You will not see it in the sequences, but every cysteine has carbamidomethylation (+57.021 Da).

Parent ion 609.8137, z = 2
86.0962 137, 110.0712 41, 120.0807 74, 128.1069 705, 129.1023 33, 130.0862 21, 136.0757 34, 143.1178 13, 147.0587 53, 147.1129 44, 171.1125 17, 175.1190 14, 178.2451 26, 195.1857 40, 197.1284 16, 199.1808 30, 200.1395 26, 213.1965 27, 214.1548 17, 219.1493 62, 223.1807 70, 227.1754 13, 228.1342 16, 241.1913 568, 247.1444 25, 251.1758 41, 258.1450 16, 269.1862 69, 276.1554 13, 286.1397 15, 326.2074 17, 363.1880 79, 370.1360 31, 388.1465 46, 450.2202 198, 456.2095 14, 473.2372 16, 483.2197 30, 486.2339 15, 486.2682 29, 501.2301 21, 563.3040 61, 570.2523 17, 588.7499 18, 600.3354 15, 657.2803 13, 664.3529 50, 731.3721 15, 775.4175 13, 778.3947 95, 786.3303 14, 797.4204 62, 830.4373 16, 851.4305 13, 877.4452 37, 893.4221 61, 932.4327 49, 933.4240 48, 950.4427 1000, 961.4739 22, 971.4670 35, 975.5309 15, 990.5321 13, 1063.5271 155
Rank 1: [+42.0106]-LIGDNTISSEK (likely)
Measured neutral mass: 1217.613 Da
Peaks accounted for:
86.0962 137 L/I immonium, 110.0712 41 unassigned, 120.0807 74 unassigned, 128.1069 705 a1, 129.1023 33 y1-H2O, 130.0862 21 y1-NH3, 136.0757 34 unassigned, 143.1178 13 internal-IG-CO, 147.0587 53 unassigned, 147.1129 44 y1, 171.1125 17 internal-IG, 175.1190 14 unassigned, 178.2451 26 unassigned, 195.1857 40 unassigned, 197.1284 16 unassigned, 199.1808 30 unassigned, 200.1395 26 unassigned, 213.1965 27 unassigned, 214.1548 17 unassigned, 219.1493 62 unassigned, 223.1807 70 unassigned, 227.1754 13 unassigned, 228.1342 16 unassigned, 241.1913 568 a2, 247.1444 25 unassigned, 251.1758 41 b2-H2O, 258.1450 16 y2-H2O, 269.1862 69 b2, 276.1554 13 y2, 286.1397 15 internal-IGD, 326.2074 17 b3, 363.1880 79 y3, 370.1360 31 unassigned, 388.1465 46 internal-GDNT, 450.2202 198 y4, 456.2095 14 unassigned, 473.2372 16 unassigned, 483.2197 30 unassigned, 486.2339 15 unassigned, 486.2682 29 unassigned, 501.2301 21 unassigned, 563.3040 61 y5, 570.2523 17 unassigned, 588.7499 18 unassigned, 600.3354 15 unassigned, 657.2803 13 unassigned, 664.3529 50 y6, 731.3721 15 unassigned, 775.4175 13 unassigned, 778.3947 95 y7, 786.3303 14 unassigned, 797.4204 62 unassigned, 830.4373 16 unassigned, 851.4305 13 unassigned, 877.4452 37 unassigned, 893.4221 61 y8, 932.4327 49 y9-H2O, 933.4240 48 y9-NH3, 950.4427 1000 y9, 961.4739 22 unassigned, 971.4670 35 unassigned, 975.5309 15 unassigned, 990.5321 13 unassigned, 1063.5271 155 y10

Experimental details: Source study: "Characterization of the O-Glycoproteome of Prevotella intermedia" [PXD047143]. Sample source (organism): Prevotella intermedia ATCC 25611 = DSM 20706. The sample: strain: ATCC 25611. The protein sample was treated with trypsin for digestion. Acquisition was done on Orbitrap Fusion Lumos.